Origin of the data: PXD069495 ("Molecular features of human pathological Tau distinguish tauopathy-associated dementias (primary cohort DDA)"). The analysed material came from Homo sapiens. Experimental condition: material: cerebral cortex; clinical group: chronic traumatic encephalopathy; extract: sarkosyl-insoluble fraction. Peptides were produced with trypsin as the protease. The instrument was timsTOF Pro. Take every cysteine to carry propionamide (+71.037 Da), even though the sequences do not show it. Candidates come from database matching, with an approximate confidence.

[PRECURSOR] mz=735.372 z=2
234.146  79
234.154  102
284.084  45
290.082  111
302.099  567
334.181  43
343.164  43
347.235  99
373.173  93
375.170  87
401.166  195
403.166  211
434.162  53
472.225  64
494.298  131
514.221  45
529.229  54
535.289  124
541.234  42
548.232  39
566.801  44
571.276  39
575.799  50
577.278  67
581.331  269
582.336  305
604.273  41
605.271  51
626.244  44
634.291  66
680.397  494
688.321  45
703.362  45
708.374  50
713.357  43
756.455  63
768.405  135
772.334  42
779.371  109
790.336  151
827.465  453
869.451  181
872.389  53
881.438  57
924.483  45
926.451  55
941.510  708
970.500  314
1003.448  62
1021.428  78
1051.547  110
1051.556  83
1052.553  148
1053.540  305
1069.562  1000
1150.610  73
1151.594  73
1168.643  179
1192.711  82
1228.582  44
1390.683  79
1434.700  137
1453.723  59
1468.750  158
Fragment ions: 234.146 [y(2)] | 347.235 [y(3)] | 494.298 [y(4)] | 581.331 [y(5)] | 680.397 [y(6)] | 827.465 [y(7)] | 941.510 [y(8)] | 1069.562 [y(9)] | 535.289 [y(9)²⁺] | 1168.643 [y(10)] | 302.099 [b(3)] | 401.166 [b(4)] | 529.229 [b(5)] | 790.336 [b(7)] | 924.483 [y(8)-NH3] | 1051.556 [y(9)-H2O] | 1052.553 [y(9)-NH3] | 1150.610 [y(10)-H2O] | 284.084 [b(3)-H2O] | 626.244 [b(6)-NH3] | 772.334 [b(7)-H2O] | 872.389 [b(8)-NH3] | 373.173 [a(4)] | 343.164 [DVQ internal]
Candidate peptides:
  DADVQNFVSFISK (very strong)
Modifications: none | Bonds covered: 9 of 12 | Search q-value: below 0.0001 | Residues the ladder does not order: D1-D3, S12-K13
Another precursor seems to contribute: CDLVTTGELFFR, 2+, precursor 736.37. Ions: 290.082 [b(2)] | 403.166 [b(3)] | 768.405 [y(6)] | 869.451 [y(7)] | 970.500 [y(8)]